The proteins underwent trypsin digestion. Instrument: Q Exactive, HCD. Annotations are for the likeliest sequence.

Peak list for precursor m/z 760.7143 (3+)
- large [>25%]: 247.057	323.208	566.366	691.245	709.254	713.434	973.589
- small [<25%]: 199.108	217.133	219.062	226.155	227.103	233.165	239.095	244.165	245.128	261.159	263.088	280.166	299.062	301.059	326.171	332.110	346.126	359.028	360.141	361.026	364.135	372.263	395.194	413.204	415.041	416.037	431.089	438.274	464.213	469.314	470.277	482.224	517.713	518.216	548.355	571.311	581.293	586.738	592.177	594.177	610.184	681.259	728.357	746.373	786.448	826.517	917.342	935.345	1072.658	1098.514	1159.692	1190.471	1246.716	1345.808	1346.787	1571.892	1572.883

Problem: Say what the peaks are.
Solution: y2+ +PK = 244.165; y3+ +K = 372.263; y4+ +P = 469.314; y5+ +P = 566.366; y6+ +F = 713.434; y7+ +I = 826.517; y8+ +F = 973.589; y9+ +V = 1072.658; y10+ +S = 1159.692; y11+ +S = 1246.716; y12+ +V = 1345.808; y14+ +PE = 1571.892; y14++ = 786.448; b2+ +PC[+45.9877] = 247.057; b3+ +I = 360.141; b5+ +C[+45.9877]T = 610.184; b6+ +V = 709.254; b8+ +PE = 935.345; y2-H2O+ = 226.155; b5-H2O+ = 592.177; b6-H2O+ = 691.245; b8-H2O+ = 917.342; b11-H2O+ = 1190.471; a2+ = 219.062; a6+ = 681.259; PE-CO internal = 199.108; FP-CO internal = 217.133; PE internal = 227.103; FI-CO internal = 233.165; FP internal = 245.128; FI internal = 261.159; C[+45.9877]I internal = 263.088; PPK internal = 323.208; VPE internal = 326.171; IC[+45.9877]T-H2O internal = 346.126; IC[+45.9877]T internal = 364.135; PEVS internal = 413.204; FPPK internal = 470.277; y14+ 13C = 1572.883

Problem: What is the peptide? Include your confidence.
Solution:
* PC[+45.9877]IC[+45.9877]TVPEVSSVFIFPPKPK: high

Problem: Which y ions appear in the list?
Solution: y2, y3, y4, y5, y6, y7, y8, y9, y10, y11, y12 and y14.